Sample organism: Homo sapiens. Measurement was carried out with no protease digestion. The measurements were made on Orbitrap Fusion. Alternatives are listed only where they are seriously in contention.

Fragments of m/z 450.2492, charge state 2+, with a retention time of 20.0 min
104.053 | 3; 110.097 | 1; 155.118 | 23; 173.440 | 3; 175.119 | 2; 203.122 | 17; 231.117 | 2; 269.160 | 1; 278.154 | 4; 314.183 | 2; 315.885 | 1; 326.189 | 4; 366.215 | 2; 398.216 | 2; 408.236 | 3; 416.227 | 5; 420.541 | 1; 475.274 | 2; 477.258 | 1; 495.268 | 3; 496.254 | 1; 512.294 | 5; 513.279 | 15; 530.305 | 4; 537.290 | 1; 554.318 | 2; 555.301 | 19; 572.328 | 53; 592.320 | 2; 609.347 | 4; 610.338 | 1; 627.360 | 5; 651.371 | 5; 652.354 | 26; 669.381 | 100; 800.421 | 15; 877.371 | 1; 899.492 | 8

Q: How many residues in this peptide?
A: Length: 8 residues.

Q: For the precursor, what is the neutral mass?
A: 898.484 Da; that is (m/z − 1.00728) times 2.

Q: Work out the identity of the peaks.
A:
175.12 → y1 +R
475.27 → y4 +GRS
572.33 → y5 +P
669.38 → y6 +P
800.42 → y7 +M
231.12 → b2 +VM
554.32 → y5-18
555.30 → y5-17
278.15 → y5-17^2+
651.37 → y6-18
652.35 → y6-17
326.19 → y6-18^2+
203.12 → a2
899.49 → p
398.22 → PGRS internal
408.24 → PPGR internal
495.27 → PPGRS internal
104.05 → immonium M

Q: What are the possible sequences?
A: VMPPGRSR
Est. probability: 0.99

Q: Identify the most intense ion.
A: The peak at m/z 669.381 is assigned to y6, which represents the last 6 residues (PPGRSR), charge 1+.